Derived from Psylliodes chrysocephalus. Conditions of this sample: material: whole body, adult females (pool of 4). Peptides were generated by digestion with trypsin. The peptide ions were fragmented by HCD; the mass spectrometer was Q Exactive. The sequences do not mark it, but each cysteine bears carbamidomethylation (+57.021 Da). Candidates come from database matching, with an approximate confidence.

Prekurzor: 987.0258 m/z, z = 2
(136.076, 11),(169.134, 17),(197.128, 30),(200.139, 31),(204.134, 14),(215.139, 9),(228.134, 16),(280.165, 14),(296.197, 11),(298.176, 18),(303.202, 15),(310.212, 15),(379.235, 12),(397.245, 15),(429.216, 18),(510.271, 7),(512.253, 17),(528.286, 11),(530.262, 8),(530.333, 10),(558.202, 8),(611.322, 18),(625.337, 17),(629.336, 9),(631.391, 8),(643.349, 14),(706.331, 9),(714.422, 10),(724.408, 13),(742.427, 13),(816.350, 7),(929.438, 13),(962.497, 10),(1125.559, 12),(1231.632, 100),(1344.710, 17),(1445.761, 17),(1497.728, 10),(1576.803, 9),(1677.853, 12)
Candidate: VPVTMTLPFEDNVNIVGK - near certain, 99%
Mods: none
Matched intensity: 74%
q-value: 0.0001
Protein match: Indole-3-acetaldehyde oxidase (PSYICH_LOCUS2280, A0A9P0CKE7)
Order taken from the database: V1-P2, P8-V13, N14-I15, G17-K18
Peak assignments: y2 204.134; y3 303.202; y5 530.333; y11 1231.632; y12 1344.710; y13 1445.761; y14 1576.803; y15 1677.853; b2 197.128; b3 296.197; b4 397.245; b5 528.286; b6 629.336; b4-H2O 379.235; b5-H2O 510.271; b6-H2O 611.322; b7-H2O 724.408; a2 169.134; NI-CO internal 200.139; TL internal 215.139; NI internal 228.134; PVT-H2O internal 280.165; PVT internal 298.176; PVTM internal 429.216; PVTMT internal 530.262; PVTMTL internal 643.349